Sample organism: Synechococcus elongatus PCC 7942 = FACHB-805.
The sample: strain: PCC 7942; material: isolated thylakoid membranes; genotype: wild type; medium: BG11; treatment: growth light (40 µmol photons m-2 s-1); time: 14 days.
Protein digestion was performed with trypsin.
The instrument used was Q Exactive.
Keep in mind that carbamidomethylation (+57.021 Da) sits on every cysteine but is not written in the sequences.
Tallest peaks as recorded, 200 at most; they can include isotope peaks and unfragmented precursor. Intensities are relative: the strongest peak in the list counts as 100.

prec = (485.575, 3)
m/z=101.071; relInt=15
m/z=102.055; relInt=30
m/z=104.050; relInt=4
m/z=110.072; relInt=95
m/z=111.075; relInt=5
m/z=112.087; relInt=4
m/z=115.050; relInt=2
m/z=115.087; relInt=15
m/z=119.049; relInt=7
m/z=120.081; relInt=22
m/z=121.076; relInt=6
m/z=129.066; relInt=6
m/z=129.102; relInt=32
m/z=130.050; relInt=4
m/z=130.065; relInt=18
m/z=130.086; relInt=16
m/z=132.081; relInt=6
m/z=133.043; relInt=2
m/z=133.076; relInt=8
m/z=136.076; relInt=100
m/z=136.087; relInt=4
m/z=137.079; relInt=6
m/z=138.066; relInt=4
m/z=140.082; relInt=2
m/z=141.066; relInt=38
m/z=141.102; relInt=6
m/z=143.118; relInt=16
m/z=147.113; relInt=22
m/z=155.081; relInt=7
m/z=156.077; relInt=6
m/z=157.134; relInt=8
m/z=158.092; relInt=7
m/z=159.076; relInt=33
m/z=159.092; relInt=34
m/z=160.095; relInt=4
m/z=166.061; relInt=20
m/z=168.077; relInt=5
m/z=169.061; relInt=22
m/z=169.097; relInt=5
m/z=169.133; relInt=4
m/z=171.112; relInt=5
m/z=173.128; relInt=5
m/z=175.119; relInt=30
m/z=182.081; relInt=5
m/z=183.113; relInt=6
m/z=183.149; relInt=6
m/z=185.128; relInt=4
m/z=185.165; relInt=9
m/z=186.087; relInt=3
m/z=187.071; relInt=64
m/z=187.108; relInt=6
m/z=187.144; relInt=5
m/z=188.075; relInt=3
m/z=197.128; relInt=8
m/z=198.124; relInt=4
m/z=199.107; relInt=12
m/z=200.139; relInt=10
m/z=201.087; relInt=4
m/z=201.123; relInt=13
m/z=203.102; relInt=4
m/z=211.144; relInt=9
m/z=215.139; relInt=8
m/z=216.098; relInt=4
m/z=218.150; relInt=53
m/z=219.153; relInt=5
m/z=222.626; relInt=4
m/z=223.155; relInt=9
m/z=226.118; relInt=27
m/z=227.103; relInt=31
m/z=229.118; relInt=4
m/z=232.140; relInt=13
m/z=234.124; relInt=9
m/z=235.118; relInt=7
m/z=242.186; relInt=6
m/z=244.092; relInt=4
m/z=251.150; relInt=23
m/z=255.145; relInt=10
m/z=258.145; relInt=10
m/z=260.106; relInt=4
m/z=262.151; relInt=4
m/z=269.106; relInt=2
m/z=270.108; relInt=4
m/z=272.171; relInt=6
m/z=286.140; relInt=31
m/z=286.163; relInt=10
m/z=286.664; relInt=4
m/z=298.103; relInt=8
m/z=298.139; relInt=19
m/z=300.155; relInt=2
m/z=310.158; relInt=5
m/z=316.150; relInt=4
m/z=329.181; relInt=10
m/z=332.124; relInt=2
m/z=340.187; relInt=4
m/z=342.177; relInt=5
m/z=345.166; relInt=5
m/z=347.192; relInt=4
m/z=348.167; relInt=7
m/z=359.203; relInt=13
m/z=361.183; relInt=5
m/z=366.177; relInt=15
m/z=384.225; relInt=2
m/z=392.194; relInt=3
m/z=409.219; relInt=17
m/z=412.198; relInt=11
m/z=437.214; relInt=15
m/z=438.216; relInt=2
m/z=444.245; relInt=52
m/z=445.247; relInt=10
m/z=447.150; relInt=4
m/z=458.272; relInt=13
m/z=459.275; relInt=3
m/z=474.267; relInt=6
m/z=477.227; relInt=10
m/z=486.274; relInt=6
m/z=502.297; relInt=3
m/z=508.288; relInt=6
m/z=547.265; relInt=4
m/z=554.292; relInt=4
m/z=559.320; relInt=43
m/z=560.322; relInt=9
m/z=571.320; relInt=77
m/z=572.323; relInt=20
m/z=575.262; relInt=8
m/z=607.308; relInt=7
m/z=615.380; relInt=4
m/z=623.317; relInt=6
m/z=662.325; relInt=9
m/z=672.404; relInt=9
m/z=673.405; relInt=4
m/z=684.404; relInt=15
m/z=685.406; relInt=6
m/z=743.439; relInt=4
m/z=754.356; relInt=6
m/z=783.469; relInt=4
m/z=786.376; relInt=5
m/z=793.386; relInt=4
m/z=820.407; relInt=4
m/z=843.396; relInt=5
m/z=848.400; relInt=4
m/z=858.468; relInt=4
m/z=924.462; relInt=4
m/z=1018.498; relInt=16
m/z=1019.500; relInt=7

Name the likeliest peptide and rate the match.
ADIHPQWYPEAK [very high, 99%]

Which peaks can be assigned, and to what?
147.113 -> y1; 218.150 -> y2; 347.192 -> y3; 444.245 -> y4; 222.626 -> y4^2; 607.308 -> y5; 793.386 -> y6; 1018.498 -> y8; 187.071 -> b2; 300.155 -> b3; 437.214 -> b4; 662.325 -> b6; 848.400 -> b7; 129.102 -> y1-H2O; 130.086 -> y1-NH3; 200.139 -> y2-H2O; 201.123 -> y2-NH3; 329.181 -> y3-H2O; 169.061 -> b2-H2O; 159.076 -> a2; 409.219 -> a4; 820.407 -> a7; 298.139 -> internal PEA; 366.177 -> internal DIH; 412.198 -> internal PQW; 575.262 -> internal PQWY; 101.071 -> imm. Q; 102.055 -> imm. E; 110.072 -> imm. H; 136.076 -> imm. Y; 159.092 -> imm. W; 111.075 -> imm. H+i; 137.079 -> imm. Y+i; 160.095 -> imm. W+i; 188.075 -> b2+i; 219.153 -> y2+i; 438.216 -> b4+i; 445.247 -> y4+i; 1019.500 -> y8+i

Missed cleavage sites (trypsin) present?
None.

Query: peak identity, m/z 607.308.
You are looking at y5 at m/z 607.308, which corresponds to the last 5 residues (YPEAK), charge 1+.

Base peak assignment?
m/z 136.076 is imm. Y: the immonium ion of tyrosine.